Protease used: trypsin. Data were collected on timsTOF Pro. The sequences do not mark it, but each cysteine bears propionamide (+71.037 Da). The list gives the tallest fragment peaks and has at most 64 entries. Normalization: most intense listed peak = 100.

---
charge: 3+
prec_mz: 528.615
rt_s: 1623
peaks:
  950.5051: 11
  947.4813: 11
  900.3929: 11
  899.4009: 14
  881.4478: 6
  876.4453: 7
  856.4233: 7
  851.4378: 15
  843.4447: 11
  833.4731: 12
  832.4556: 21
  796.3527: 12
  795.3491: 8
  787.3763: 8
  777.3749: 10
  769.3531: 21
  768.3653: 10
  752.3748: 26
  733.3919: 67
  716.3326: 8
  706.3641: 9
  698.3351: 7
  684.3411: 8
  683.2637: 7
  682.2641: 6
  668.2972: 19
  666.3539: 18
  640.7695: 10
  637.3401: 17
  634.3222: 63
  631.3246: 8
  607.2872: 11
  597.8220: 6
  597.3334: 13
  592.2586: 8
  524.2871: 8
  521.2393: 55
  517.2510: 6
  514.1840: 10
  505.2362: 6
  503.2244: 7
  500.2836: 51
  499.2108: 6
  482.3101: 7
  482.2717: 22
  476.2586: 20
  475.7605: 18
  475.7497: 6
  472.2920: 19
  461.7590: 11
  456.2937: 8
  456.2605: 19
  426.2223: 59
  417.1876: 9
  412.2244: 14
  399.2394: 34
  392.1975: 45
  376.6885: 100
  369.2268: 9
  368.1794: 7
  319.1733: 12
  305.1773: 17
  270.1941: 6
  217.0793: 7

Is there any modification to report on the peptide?
No reportable modification.

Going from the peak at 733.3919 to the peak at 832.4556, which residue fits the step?
Gap: 99.0637 | Match: valine (V) | Residue mass: 99.0684

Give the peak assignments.
392.1975: y3 +CAK, 521.2393: y4 +E, 634.3222: y5 +I, 733.3919: y6 +V, 832.4556: y7 +V, 947.4813: y8 +D, 270.1941: b2 +RL, 399.2394: b3 +E, 500.2836: b4 +T, 637.3401: b5 +H, 319.1733: b5²⁺, 752.3748: b6 +D, 376.6885: b6²⁺, 851.4378: b7 +V, 426.2223: b7²⁺, 950.5051: b8 +V, 475.7605: b8²⁺, 503.2244: y4-H2O, 482.2717: b4-H2O, 368.1794: b6-NH3²⁺, 472.2920: a4, 476.2586: b8²⁺+i

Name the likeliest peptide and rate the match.
RLETHDVVIECAK
P(correct): 99%

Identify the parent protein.
Hamartin (TSC1, Q92574), residues 249 to 261.

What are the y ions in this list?
y3, y4, y5, y6, y7 and y8.

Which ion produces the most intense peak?
The ion observed at m/z 376.6885 is b6²⁺. It represents the first 6 residues (RLETHD), charge 2+.